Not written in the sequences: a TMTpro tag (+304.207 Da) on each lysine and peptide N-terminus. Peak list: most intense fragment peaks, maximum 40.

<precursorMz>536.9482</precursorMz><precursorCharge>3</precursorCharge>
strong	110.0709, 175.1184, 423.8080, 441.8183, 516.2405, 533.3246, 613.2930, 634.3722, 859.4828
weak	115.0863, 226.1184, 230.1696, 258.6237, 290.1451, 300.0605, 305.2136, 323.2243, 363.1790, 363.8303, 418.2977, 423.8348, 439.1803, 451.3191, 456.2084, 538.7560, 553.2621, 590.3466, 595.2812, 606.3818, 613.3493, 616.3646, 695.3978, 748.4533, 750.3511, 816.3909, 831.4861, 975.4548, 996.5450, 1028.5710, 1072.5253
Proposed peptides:
#1 LN[Deamidated]TPQHPPEDR 0.99
Modified residues: deamidation on N2 | Calculated mass: 1607.8228 Da | Matched intensity: 73% | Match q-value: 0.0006 | Protein match: Junctophilin-1 (Jph1, Q9ET80) | Position in protein: 556-566 | Species: Mus musculus | Observed mass: 1607.823 Da | Order not shown by the fragments: P4-Q5, P8-E9
Annotated peaks: y(1) (175.1184) | y(2) (290.1451) | y(4) (516.2405) | y(4)^2 (258.6237) | y(5) (613.2930) | y(6) (750.3511) | y(8) (975.4548) | y(9)^2 (538.7560) | b(1) (418.2977) | b(2) (533.3246) | b(3) (634.3722) | b(5) (859.4828) | b(6) (996.5450) | y(5)-H2O (595.2812) | b(3)-H2O (616.3646) | a(3) (606.3818) | a(5) (831.4861) | internal-PQ (226.1184) | internal-PQH (363.1790) | internal-PPED (439.1803) | imm H (110.0709) | cleaved tag (305.2136)

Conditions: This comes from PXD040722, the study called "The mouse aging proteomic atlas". The sample under study is from Mus musculus. Enzyme: trypsin. Instrument for these spectra: Orbitrap Fusion Lumos.